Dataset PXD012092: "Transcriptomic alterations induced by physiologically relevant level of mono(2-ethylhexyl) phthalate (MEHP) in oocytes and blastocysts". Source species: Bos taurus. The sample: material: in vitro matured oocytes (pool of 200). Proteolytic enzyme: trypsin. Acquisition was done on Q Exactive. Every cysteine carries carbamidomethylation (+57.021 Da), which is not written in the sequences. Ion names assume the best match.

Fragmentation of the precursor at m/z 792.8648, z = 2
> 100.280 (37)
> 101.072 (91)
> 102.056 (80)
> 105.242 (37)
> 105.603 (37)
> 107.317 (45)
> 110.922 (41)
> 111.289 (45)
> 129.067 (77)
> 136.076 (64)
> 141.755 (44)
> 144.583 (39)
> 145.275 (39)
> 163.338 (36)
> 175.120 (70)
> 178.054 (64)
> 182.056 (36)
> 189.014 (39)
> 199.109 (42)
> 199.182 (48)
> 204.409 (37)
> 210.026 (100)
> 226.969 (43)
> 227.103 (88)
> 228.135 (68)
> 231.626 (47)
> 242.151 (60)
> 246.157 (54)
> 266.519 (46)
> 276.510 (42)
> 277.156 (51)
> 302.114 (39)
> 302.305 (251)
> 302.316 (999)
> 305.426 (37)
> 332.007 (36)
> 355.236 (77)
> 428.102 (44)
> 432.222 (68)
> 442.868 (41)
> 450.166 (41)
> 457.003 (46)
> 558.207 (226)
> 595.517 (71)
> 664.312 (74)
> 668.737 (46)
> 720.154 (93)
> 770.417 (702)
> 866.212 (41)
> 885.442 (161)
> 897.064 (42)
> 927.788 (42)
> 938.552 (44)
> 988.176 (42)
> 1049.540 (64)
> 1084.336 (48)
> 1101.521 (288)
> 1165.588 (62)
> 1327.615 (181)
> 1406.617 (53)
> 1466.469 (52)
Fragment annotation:
* 175.120 = y1 +R
* 246.157 = y2 +A
* 432.222 = y4 +GE
* 770.417 = y8
* 885.442 = y9 +D
* 1101.521 = y11 +SE
* 1327.615 = y13 +PE
* 664.312 = y13++
* 129.067 = b2 +GA
* 101.072 = a2
* 242.151 = internal-GAL
* 558.207 = internal-PESED
* 102.056 = imm E
ID: GAEPESEDPGALGEAR (99%)
Modifications: none; Formula: C64H101N19O28; Precursor error: +5.5 ppm; Bond coverage: 8 of 15; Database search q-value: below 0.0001; Observed mass: 1583.715 Da